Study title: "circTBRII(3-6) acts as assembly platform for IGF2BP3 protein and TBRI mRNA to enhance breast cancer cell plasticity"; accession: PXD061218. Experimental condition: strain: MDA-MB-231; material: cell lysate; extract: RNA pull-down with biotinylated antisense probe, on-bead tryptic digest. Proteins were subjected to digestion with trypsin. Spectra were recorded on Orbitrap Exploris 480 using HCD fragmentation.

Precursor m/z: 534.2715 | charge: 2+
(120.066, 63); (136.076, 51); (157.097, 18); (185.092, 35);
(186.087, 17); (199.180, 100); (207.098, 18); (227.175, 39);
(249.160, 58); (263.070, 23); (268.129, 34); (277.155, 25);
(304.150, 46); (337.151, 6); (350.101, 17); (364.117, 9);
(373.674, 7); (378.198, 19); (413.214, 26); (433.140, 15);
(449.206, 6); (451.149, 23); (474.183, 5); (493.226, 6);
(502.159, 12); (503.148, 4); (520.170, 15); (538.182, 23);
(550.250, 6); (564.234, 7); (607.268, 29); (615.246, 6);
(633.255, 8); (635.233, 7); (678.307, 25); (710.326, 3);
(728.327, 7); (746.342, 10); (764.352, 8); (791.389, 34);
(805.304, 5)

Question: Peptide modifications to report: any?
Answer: Yes, list deamidation on N7.

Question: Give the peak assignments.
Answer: 378.20 y_4, 493.23 y_5, 550.25 y_6, 607.27 y_7, 678.31 y_8, 791.39 y_9, 277.16 b_2, 249.16 a_2, 186.09 AGG internal, 136.08 immonium Y

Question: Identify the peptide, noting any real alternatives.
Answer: YILAGGN(+0.98)SSGK
Match confidence: 98%

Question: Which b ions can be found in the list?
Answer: b2.

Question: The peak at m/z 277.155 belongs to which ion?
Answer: The signal at m/z 277.155 corresponds to b_2, namely the first 2 residues (YI), charge 1+.